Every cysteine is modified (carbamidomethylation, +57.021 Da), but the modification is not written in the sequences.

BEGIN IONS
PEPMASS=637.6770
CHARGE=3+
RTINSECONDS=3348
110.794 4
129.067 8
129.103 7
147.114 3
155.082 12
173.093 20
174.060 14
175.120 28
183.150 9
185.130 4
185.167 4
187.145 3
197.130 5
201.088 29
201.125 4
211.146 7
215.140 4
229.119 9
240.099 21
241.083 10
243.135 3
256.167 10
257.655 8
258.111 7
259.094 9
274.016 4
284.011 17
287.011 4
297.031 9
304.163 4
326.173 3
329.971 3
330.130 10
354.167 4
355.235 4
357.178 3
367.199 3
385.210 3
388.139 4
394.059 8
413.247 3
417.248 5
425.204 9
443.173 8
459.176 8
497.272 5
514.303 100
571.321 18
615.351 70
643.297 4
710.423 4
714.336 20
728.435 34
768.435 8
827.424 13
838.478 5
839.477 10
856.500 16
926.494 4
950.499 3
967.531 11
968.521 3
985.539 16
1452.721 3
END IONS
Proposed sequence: AEQ(deam)EIAALVEQLTPIER
Confidence: 99%
Theoretical neutral mass: 1909.9997 Da
Mass error: +5.0 ppm
Share of listed intensity explained: 77%
Source protein: Helicase SRCAP (SRCAP, Q6ZRS2)
Protein positions: 2298-2314
Measured neutral mass: 1910.009 Da
Order not fixed by the main ion series: A1-E2, I5-A6
Assignments: a2 at 173.093 | y1 at 175.120 | internal-PI-CO at 183.150 | internal-IA at 185.130 | internal-LT-CO at 187.145 | internal-LT-H2O at 197.130 | b2 at 201.088 | internal-VE-CO at 201.125 | internal-PI at 211.146 | internal-LT at 215.140 | internal-VE at 229.119 | internal-EQ-H2O at 240.099 | internal-EQ(deam)-H2O at 241.083 | internal-EI at 243.135 | internal-IAA at 256.167 | y4^2 at 257.655 | internal-EQ at 258.111 | internal-EQ(deam) at 259.094 | y2 at 304.163 | b3 at 330.130 | internal-AALV at 355.235 | internal-VEQ at 357.178 | internal-EIAA at 385.210 | internal-EQ(deam)E at 388.139 | y3 at 417.248 | b4 at 459.176 | y4-NH3 at 497.272 | y4 at 514.303 | y5 at 615.351 | b6 at 643.297 | y6-H2O at 710.423 | b7 at 714.336 | y6 at 728.435 | b8 at 827.424 | y7-H2O at 838.478 | y7-NH3 at 839.477 | y7 at 856.500 | b9 at 926.494 | y8-H2O at 967.531 | y8-NH3 at 968.521 | y8 at 985.539

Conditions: The sample originates from Homo sapiens. Protease for the digest: trypsin. Fragmented using HCD.